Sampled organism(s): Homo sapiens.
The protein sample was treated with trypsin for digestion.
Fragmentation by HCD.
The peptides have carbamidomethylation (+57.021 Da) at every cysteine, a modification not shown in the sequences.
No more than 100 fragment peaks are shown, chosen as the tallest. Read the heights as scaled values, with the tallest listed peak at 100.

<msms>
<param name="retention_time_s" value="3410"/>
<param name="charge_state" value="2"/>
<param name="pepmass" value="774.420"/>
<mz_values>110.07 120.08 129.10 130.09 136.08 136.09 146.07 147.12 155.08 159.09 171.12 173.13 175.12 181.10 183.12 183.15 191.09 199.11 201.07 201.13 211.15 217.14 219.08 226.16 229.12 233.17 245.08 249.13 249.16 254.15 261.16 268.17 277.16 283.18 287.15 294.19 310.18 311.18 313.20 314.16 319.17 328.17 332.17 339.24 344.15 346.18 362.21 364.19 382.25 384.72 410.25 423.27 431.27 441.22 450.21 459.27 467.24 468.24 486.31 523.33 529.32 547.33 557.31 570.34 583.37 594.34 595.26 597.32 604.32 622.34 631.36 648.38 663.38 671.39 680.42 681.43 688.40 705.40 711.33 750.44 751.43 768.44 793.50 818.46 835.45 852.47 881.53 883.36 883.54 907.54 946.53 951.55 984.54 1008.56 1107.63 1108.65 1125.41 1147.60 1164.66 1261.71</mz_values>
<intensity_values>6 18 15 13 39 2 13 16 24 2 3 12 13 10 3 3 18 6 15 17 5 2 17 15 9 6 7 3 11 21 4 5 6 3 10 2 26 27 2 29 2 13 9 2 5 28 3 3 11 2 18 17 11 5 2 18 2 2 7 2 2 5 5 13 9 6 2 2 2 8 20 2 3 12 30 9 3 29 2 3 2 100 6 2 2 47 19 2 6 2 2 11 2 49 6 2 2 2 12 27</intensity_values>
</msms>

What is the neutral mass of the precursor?
From (m/z − 1.00728) × 2 we get 1546.825 Da.

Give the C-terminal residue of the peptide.
R, arginine.

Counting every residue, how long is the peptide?
15 amino acid residues.

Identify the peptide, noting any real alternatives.
[Acetyl]-MLPGVGVFGTSLTAR (confidence 99%)

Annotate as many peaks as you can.
| m/z | ion |
|---|---|
| 120.08 | imm. F |
| 146.07 | a(1) |
| 175.12 | y(1) |
| 254.15 | internal-PGV |
| 268.17 | internal-LPG |
| 287.15 | b(2) |
| 311.18 | internal-PGVG |
| 410.25 | internal-PGVGV |
| 441.22 | b(4) |
| 529.32 | y(5)-H2O |
| 547.33 | y(5) |
| 557.31 | internal-PGVGVF |
| 597.32 | b(6) |
| 631.36 | y(13)²⁺ |
| 648.38 | y(6) |
| 705.40 | y(7) |
| 835.45 | y(8)-NH3 |
| 852.47 | y(8) |
| 951.55 | y(9) |
| 1008.56 | y(10) |
| 1107.63 | y(11) |
| 1164.66 | y(12) |
| 1261.71 | y(13) |

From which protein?
Glucose-fructose oxidoreductase domain-containing protein 1 (GFOD1, Q9NXC2), residues 1 to 15.

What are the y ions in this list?
y1, y5, y6, y7, y8, y9, y10, y11, y12 and y13.

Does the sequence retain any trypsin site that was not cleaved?
The peptide contains none.

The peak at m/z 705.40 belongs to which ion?
The peak at m/z 705.40 is y(7): the last 7 residues (GTSLTAR), charge 1+.